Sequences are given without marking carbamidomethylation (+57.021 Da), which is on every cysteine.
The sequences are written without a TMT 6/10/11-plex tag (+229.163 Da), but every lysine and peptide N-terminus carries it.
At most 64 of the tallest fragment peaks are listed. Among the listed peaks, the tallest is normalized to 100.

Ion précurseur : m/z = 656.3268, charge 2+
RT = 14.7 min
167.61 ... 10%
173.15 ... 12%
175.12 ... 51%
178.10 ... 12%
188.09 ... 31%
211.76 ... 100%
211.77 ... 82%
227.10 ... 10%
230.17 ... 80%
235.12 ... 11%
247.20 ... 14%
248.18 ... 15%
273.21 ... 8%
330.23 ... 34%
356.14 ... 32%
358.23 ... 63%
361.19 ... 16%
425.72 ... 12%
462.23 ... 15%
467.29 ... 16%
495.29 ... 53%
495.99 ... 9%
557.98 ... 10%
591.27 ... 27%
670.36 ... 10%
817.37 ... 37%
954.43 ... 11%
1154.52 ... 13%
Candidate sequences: {"QHPEEASER": 0.99}
Modifications: only the fixed ones
Monoisotopic mass: 1310.6418 Da
Precursor mass error: -2.1 ppm
Backbone bonds with an ion: 5 of 8
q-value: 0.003
Protein match: Tight junction protein 1 (Tjp1, P39447)
Observed mass: 1310.639 Da
Residues the ladder does not order: P3-E4, A6-E8
Ion assignments: tag ion = 230.17, b1 = 358.23, b2 = 495.29, y1 = 175.12, y7 = 817.37, a1 = 330.23, int(PEE) = 356.14, y5 = 591.27, a2 = 467.29, b4^2 = 361.19, y4 = 462.23, b5^2 = 425.72, int(HP) = 235.12, y8 = 954.43, int(PE) = 227.10

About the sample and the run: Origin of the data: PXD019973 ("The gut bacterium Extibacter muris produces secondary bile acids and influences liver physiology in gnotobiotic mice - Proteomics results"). Sample origin: Mus musculus. Mice were colonized from birth with the minimal microbiota Oligo-MM with or without Extibacter muris and fed a low-fat or high-fat diet for eight weeks. Liver proteomes were measured by TMT-labelled untargeted proteomics to assess the effect of E. muris colonization. The sample: material: liver. The protease used was trypsin. Mass spectrometer used: Q Exactive HF.